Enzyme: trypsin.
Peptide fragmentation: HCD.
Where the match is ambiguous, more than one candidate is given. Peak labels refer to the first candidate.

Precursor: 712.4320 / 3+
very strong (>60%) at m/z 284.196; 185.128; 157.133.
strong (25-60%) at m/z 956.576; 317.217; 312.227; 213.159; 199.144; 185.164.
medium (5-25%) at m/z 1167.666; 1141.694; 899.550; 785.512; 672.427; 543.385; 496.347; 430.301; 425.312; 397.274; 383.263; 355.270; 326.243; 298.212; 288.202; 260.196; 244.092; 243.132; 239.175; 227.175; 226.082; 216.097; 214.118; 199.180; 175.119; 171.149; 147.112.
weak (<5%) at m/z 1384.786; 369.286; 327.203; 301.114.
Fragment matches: nothing assigned
Putative peptide: not identified